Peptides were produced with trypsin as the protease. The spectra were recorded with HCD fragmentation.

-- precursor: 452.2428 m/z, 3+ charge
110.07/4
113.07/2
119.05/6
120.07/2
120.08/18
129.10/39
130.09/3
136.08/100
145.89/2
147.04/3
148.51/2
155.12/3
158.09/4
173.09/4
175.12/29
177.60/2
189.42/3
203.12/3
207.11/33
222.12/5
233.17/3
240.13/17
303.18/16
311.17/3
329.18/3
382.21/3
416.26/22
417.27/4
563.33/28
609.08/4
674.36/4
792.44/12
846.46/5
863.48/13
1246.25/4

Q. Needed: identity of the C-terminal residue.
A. It is arginine (R).

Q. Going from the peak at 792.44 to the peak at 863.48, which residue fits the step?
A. The gap is 71.04, which matches alanine (A), residue mass 71.04.

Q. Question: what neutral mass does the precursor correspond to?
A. A neutral mass of 1353.707 Da follows from (m/z − 1.00728) × 3.

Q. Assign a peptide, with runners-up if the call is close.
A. YAEKATQFIQR (0.99)

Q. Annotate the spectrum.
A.
| m/z | ion |
|---|---|
| 175.12 | y(1) +R |
| 303.18 | y(2) +Q |
| 416.26 | y(3) +I |
| 563.33 | y(4) +F |
| 792.44 | y(6) +TQ |
| 863.48 | y(7) +A |
| 158.09 | y(1)-NH3 |
| 674.36 | y(5)-NH3 |
| 207.11 | a(2) |
| 173.09 | internal AT |
| 311.17 | internal AEK-H2O |
| 329.18 | internal AEK |
| 120.08 | Imm-F |
| 136.08 | Imm-Y |

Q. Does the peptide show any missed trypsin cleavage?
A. Cleavage was missed after K4, for a total of 1.

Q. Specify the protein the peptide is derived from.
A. Arylsulfatase G (ARSG, Q96EG1), residues 223 to 233.